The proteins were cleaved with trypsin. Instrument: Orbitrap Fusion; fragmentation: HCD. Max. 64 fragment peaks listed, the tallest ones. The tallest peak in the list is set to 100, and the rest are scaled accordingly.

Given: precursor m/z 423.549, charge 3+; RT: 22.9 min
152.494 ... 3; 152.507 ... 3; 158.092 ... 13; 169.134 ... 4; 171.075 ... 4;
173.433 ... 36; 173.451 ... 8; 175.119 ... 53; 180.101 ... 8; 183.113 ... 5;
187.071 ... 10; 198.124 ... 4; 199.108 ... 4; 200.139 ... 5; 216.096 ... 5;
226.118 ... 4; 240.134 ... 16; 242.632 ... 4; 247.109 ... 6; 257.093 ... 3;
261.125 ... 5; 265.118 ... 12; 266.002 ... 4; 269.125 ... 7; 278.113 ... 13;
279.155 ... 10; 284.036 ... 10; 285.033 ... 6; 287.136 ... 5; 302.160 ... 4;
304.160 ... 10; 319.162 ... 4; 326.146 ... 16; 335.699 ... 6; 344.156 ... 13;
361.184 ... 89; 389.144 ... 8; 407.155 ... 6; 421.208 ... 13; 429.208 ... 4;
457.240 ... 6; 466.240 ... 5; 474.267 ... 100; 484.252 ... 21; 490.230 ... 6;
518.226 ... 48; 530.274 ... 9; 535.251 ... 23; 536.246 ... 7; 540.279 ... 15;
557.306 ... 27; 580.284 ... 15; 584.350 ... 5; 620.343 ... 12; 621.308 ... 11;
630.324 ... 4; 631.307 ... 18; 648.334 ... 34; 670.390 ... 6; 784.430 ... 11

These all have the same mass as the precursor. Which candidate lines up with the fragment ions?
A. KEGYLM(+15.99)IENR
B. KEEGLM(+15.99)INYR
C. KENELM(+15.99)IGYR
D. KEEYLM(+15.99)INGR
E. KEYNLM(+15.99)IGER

The answer is E. Matches (b and y ions) = 1 for A, 3 for B, 2 for C, 1 for D and 8 for E.

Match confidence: almost certain, 99%
Interpreted peaks:
175.119  y1
304.160  y2
361.184  y3
474.267  y4
621.308  y5
421.208  b3
535.251  b4
648.334  b5
158.092  y1-17
287.136  y2-17
344.156  y3-17
457.240  y4-17
557.306  y5-64
670.390  y6-64
784.430  y7-64
240.134  b2-18
518.226  b4-17
630.324  b5-18
631.307  b5-17
620.343  a5
187.071  internal GE
261.125  internal LM(+15.99)
278.113  internal YN
389.144  internal EYN-18
407.155  internal EYN